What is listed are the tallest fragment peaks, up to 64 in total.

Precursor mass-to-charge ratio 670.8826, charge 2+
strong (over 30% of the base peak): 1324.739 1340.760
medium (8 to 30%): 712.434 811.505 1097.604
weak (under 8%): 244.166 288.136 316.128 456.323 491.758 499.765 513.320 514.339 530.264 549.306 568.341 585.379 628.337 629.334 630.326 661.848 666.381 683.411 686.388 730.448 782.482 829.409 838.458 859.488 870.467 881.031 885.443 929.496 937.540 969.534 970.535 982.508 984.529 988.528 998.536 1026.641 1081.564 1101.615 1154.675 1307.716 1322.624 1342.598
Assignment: WEK[+86.0368]VQQLVPK (fairly high)
Chemical formula: C63H101N15O17 | Calculated mass: 1339.7500 Da | Precursor mass error: +0.5 ppm | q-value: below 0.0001 | Organism: Mus musculus
Ions assigned: 244.166: y(2)+, 288.136: a(2)+, 316.128: b(2)+, 456.323: y(4)+, 499.765: b(7)++, 513.320: y(8)++, 530.264: b(3)+, 549.306: b(8)++, 629.334: b(4)+, 712.434: y(6)+, 811.505: y(7)+, 885.443: b(6)+, 970.535: a(7)+, 998.536: b(7)+, 1097.604: b(8)+, 1154.675: y(9)+, 1340.760: precursor+

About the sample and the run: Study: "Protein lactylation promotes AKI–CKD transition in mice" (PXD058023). This one is from Mus musculus. Recorded for this sample: material: kidney. Cleaved with trypsin. Acquisition instrument: timsTOF Pro. Processing: isotope clusters collapsed and converted to charge 1; other peaks left as measured.